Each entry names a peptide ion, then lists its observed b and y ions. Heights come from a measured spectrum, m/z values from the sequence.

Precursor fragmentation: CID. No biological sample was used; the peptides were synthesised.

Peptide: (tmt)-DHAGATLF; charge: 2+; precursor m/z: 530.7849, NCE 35
166.086 | 2% <y(1)>
279.170 | 8% <y(2)>
305.661 | 6% <b(4) 2+>
341.180 | 20% <b(5) 2+>
380.218 | 2% <y(3)>
391.703 | 100% <b(6) 2+>
448.245 | 71% <b(7) 2+>
482.256 | 16% <b(2)>
508.277 | 6% <y(5)>
553.293 | 8% <b(3)>
579.314 | 2% <y(6)>
610.315 | 4% <b(4)>
681.352 | 18% <b(5)>
716.373 | 2% <y(7)>
782.399 | 12% <b(6)>

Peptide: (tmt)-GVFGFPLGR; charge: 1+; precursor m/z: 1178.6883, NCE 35
386.260 | 10% <b(2)>
442.277 | 9% <y(4)>
533.328 | 18% <b(3)>
589.346 | 4% <y(5)>
590.350 | 40% <b(4)>
646.367 | 6% <y(6)>
737.418 | 100% <b(5)>
793.436 | 5% <y(7)>
834.471 | 9% <b(6)>
892.504 | 2% <y(8)>
947.555 | 30% <b(7)>
1004.577 | 37% <b(8)>

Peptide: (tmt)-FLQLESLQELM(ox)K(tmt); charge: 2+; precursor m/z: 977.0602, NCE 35
376.276 | 25% <y(1)>
377.239 | 25% <b(1)>
490.323 | 50% <b(2)>
618.381 | 75% <b(3)>
636.395 | 25% <y(3)>
731.465 | 50% <b(4)>
860.508 | 100% <b(5)>
893.496 | 50% <y(5)>
947.540 | 50% <b(6)>
1060.624 | 50% <b(7)>
1093.612 | 50% <y(7)>
1188.683 | 25% <b(8)>
1222.655 | 50% <y(8)>
1317.725 | 75% <b(9)>
1335.739 | 25% <y(9)>
1430.809 | 50% <b(10)>
1463.798 | 25% <y(10)>
1576.882 | 25% <y(11)>
1577.845 | 25% <b(11)>

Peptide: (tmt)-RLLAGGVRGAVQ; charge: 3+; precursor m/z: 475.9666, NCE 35
147.076 | 16% <y(1)>
193.639 | 13% <b(1) 2+>
246.145 | 8% <y(2)>
250.181 | 8% <b(2) 2+>
306.723 | 13% <b(3) 2+>
342.242 | 11% <b(4) 2+>
343.701 | 3% <y(7) 2+>
370.753 | 16% <b(5) 2+>
374.203 | 3% <y(4)>
386.271 | 8% <b(1)>
399.263 | 5% <b(6) 2+>
407.730 | 3% <y(9) 2+>
448.798 | 13% <b(7) 2+>
464.272 | 21% <y(10) 2+>
526.848 | 8% <b(8) 2+>
530.305 | 5% <y(5)>
555.359 | 11% <b(9) 2+>
590.877 | 29% <b(10) 2+>
612.439 | 5% <b(3)>
629.373 | 3% <y(6)>
640.412 | 100% <b(11) 2+>
683.477 | 3% <b(4)>
686.394 | 8% <y(7)>
743.416 | 26% <y(8)>
797.519 | 5% <b(6)>
814.453 | 13% <y(9)>
927.537 | 5% <y(10)>

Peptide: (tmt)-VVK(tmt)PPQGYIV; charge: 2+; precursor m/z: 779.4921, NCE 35
329.239 | 8% <b(1)>
428.307 | 8% <b(2)>
554.368 | 18% <b(6) 2+>
582.879 | 14% <b(7) 2+>
664.411 | 87% <b(8) 2+>
676.366 | 2% <y(6)>
720.953 | 100% <b(9) 2+>
773.419 | 23% <y(7)>
785.565 | 17% <b(3)>
1107.729 | 1% <b(6)>
1130.677 | 9% <y(8)>
1229.745 | 10% <y(9)>

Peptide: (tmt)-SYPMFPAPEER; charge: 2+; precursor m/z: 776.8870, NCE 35
304.162 | 26% <y(2)>
317.202 | 23% <b(1)>
480.266 | 42% <b(2)>
530.257 | 11% <y(4)>
577.318 | 2% <b(3)>
601.294 | 2% <y(5)>
618.790 | 3% <y(10) 2+>
698.347 | 39% <y(6)>
708.359 | 20% <b(4)>
845.415 | 13% <y(7)>
855.427 | 47% <b(5)>
952.480 | 3% <b(6)>
976.456 | 7% <y(8)>
1023.517 | 31% <b(7)>
1073.508 | 100% <y(9)>
1236.572 | 17% <y(10)>
1249.612 | 27% <b(9)>
1378.655 | 12% <b(10)>

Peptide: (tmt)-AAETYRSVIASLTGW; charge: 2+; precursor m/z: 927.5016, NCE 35
301.207 | 7% <b(1)>
363.166 | 4% <y(3)>
372.244 | 7% <b(2)>
476.250 | 2% <y(4)>
501.287 | 16% <b(3)>
504.769 | 8% <b(7) 2+>
545.306 | 3% <y(10) 2+>
554.303 | 6% <b(8) 2+>
563.282 | 2% <y(5)>
602.335 | 14% <b(4)>
610.845 | 21% <b(9) 2+>
626.838 | 1% <y(11) 2+>
634.320 | 3% <y(6)>
646.364 | 26% <b(10) 2+>
677.362 | 2% <y(12) 2+>
689.880 | 69% <b(11) 2+>
741.883 | 3% <y(13) 2+>
746.422 | 65% <b(12) 2+>
747.404 | 5% <y(7)>
765.398 | 9% <b(5)>
777.402 | 6% <y(14) 2+>
796.946 | 70% <b(13) 2+>
825.457 | 100% <b(14) 2+>
846.472 | 4% <y(8)>
1008.531 | 4% <b(7)>
1089.605 | 7% <y(10)>
1107.600 | 15% <b(8)>
1220.684 | 30% <b(9)>
1252.668 | 10% <y(11)>
1291.721 | 23% <b(10)>
1353.716 | 18% <y(12)>
1378.753 | 12% <b(11)>
1482.759 | 7% <y(13)>
1491.837 | 12% <b(12)>
1553.796 | 12% <y(14)>
1592.885 | 3% <b(13)>

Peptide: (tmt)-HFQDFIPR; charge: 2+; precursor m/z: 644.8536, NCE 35
272.172 | 7% <y(2)>
367.229 | 10% <b(1)>
379.195 | 7% <b(4) 2+>
385.256 | 2% <y(3)>
452.729 | 2% <b(5) 2+>
514.298 | 6% <b(2)>
532.324 | 100% <y(4)>
557.798 | 2% <b(7) 2+>
757.383 | 93% <b(4)>
775.410 | 7% <y(6)>
904.451 | 11% <b(5)>
922.478 | 21% <y(7)>
1017.536 | 20% <b(6)>
1114.588 | 2% <b(7)>

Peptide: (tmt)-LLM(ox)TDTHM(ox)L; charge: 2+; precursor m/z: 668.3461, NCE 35
279.137 | 12% <y(2)>
343.254 | 3% <b(1)>
416.196 | 7% <y(3)>
456.338 | 3% <b(2)>
497.223 | 8% <y(8) 2+>
517.244 | 54% <y(4)>
529.281 | 74% <b(7) 2+>
602.799 | 100% <b(8) 2+>
603.374 | 54% <b(3)>
632.271 | 2% <y(5)>
704.421 | 2% <b(4)>
733.319 | 2% <y(6)>
819.448 | 89% <b(5)>
880.354 | 2% <y(7)>
920.496 | 23% <b(6)>
993.438 | 7% <y(8)>
1057.555 | 21% <b(7)>

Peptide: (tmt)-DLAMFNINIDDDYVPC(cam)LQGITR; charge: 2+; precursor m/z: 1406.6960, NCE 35
446.272 | 2% <y(4)>
458.281 | 8% <b(2)>
529.318 | 19% <b(3)>
574.331 | 2% <y(5)>
660.359 | 19% <b(4)>
661.332 | 6% <y(11) 2+>
687.415 | 2% <y(6)>
807.427 | 16% <b(5)>
847.445 | 2% <y(7)>
921.470 | 33% <b(6)>
944.498 | 100% <y(8)>
946.465 | 13% <y(16) 2+>
1034.554 | 24% <b(7)>
1043.567 | 12% <y(9)>
1142.541 | 1% <y(19) 2+>
1148.597 | 18% <b(8)>
1206.630 | 53% <y(10)>
1234.601 | 1% <y(21) 2+>
1261.681 | 16% <b(9)>
1321.657 | 39% <y(11)>
1376.708 | 21% <b(10)>
1436.684 | 26% <y(12)>
1491.735 | 20% <b(11)>
1551.711 | 17% <y(13)>
1606.762 | 23% <b(12)>
1664.795 | 7% <y(14)>
1769.825 | 12% <b(13)>
1778.838 | 16% <y(15)>
1868.894 | 28% <b(14)>
1891.922 | 6% <y(16)>

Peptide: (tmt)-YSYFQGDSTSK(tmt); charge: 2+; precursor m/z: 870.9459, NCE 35
376.276 | 10% <y(1)>
463.308 | 12% <y(2)>
480.266 | 21% <b(2)>
564.355 | 7% <y(3)>
643.329 | 31% <b(3)>
651.387 | 100% <y(4)>
766.414 | 11% <y(5)>
790.397 | 22% <b(4)>
823.436 | 55% <y(6)>
918.456 | 23% <b(5)>
951.494 | 15% <y(7)>
975.477 | 5% <b(6)>
1090.504 | 74% <b(7)>
1098.563 | 26% <y(8)>
1177.536 | 3% <b(8)>
1261.626 | 21% <y(9)>
1278.584 | 3% <b(9)>
1348.658 | 2% <y(10)>
1365.616 | 4% <b(10)>

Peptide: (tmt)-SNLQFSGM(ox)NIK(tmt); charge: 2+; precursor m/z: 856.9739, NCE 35
317.202 | 10% <b(1)>
376.276 | 78% <y(1)>
431.245 | 26% <b(2)>
489.360 | 14% <y(2)>
544.329 | 38% <b(3)>
603.403 | 24% <y(3)>
672.388 | 100% <b(4)>
750.438 | 4% <y(4)>
807.460 | 32% <y(5)>
819.456 | 66% <b(5)>
894.492 | 38% <y(6)>
906.488 | 36% <b(6)>
963.510 | 20% <b(7)>
1041.560 | 50% <y(7)>
1110.545 | 12% <b(8)>
1169.619 | 32% <y(8)>
1224.588 | 16% <b(9)>
1282.703 | 10% <y(9)>
1337.672 | 40% <b(10)>
1396.746 | 10% <y(10)>

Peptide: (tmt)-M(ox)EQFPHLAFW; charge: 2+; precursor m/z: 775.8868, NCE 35
352.166 | 3% <y(2)>
506.248 | 2% <b(2)>
508.247 | 54% <b(6) 2+>
536.287 | 1% <y(4)>
564.789 | 42% <b(7) 2+>
600.308 | 100% <b(8) 2+>
634.307 | 6% <b(3)>
673.346 | 41% <y(5)>
781.375 | 13% <b(4)>
878.428 | 2% <b(5)>
917.467 | 1% <y(7)>
1015.487 | 7% <b(6)>
1128.571 | 2% <b(7)>

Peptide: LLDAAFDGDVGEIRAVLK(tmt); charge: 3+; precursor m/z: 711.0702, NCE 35
227.175 | 3% <b(2)>
342.202 | 7% <b(3)>
376.276 | 7% <y(1)>
408.287 | 6% <y(5) 2+>
413.239 | 5% <b(4)>
464.829 | 10% <y(6) 2+>
484.277 | 13% <b(5)>
489.360 | 16% <y(2)>
529.350 | 9% <y(7) 2+>
557.861 | 10% <y(8) 2+>
588.428 | 4% <y(3)>
607.395 | 10% <y(9) 2+>
631.345 | 10% <b(6)>
659.465 | 6% <y(4)>
664.909 | 4% <y(10) 2+>
693.419 | 31% <y(11) 2+>
736.873 | 5% <b(14) 2+>
746.372 | 8% <b(7)>
750.933 | 26% <y(12) 2+>
772.391 | 6% <b(15) 2+>
803.393 | 2% <b(8)>
821.925 | 14% <b(16) 2+>
824.467 | 100% <y(13) 2+>
859.986 | 42% <y(14) 2+>
878.467 | 2% <b(17) 2+>
895.504 | 24% <y(15) 2+>
918.420 | 3% <b(9)>
928.651 | 1% <y(6)>
953.018 | 59% <y(16) 2+>
1009.560 | 1% <y(17) 2+>
1017.489 | 4% <b(10)>
1074.510 | 2% <b(11)>
1203.553 | 2% <b(12)>
1316.637 | 1% <b(13)>